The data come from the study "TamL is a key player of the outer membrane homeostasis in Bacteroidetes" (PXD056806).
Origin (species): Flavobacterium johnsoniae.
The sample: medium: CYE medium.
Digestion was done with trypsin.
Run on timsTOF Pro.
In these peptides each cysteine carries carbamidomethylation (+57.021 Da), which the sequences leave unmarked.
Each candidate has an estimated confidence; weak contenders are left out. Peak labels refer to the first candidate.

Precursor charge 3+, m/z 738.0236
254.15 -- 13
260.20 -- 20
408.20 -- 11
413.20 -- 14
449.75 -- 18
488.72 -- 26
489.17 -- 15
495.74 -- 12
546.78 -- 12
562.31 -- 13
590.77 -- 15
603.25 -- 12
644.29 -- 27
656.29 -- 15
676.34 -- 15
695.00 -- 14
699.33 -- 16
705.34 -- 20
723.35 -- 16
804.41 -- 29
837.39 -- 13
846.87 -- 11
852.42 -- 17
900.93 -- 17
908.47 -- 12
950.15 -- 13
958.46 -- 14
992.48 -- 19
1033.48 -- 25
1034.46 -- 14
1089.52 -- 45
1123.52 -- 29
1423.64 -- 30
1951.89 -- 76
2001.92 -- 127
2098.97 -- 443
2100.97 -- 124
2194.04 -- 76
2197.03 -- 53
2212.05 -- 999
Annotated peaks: y2 260.20, b4 413.20, y5 562.31, y6 676.34, y7 804.41, b8-H2O 908.47, b18++ 1033.48, b9 1089.52, y10 1123.52, y12 1423.64, y17 2001.92, y18 2098.97, prec 2212.05
Candidate peptides:
- IPSDKFTHYGFDQNGMNLK [almost certain, 99%]
PTMs: none
Mass error: +3.2 ppm
Explained intensity: 72%
Protein match: Aminopeptidase (SAMN05444388_11423, A0A1M5UJM0)
Position in protein: 132-150
Order not fixed by the main ion series: S3-D4, K5-T7, H8-Y9, G10-D12, G15-N17